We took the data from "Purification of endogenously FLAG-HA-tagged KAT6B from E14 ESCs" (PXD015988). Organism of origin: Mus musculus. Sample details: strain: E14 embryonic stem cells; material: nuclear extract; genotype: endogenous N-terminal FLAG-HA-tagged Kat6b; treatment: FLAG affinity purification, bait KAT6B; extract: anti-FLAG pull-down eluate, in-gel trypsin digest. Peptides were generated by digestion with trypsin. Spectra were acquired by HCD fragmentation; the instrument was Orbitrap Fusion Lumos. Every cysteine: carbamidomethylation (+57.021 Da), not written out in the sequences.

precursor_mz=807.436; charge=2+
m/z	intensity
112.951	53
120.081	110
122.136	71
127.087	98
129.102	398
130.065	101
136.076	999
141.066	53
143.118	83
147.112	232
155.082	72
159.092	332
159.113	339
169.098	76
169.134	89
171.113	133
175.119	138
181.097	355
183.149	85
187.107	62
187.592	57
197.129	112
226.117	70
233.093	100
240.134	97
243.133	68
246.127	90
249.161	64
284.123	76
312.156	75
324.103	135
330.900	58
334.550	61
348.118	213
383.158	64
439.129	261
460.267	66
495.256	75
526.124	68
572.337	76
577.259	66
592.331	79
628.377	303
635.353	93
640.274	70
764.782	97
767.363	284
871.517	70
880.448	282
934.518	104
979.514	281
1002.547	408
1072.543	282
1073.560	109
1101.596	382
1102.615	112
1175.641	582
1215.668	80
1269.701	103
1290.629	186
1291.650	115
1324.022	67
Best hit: AVSSPAVCTIPTVVGR
Chance of being right: 0.90
Theoretical neutral mass: 1612.8607 Da
Explained intensity: 14%
Cleavages seen: 5 of 15
From protein: Poly(A) polymerase gamma (Papolg, Q6PCL9)
Neutral mass: 1612.857 Da
Residues whose order the peaks leave open: A1-V2, P5-V7, C8-I10, P11-G15
Marked peaks: 143.118 (a2) | 171.113 (b2) | 175.119 (y1) | 240.134 (b3-H2O) | 495.256 (b6-H2O) | 628.377 (y6) | 635.353 (y12 2+) | 1002.547 (y9) | 1269.701 (y12)
Another precursor seems to contribute: YCDPVVLTYQAER [z=2] - 324.103 (b2) | 439.129 (b3) | 767.363 (y6) | 880.448 (y7) | 1175.641 (y10)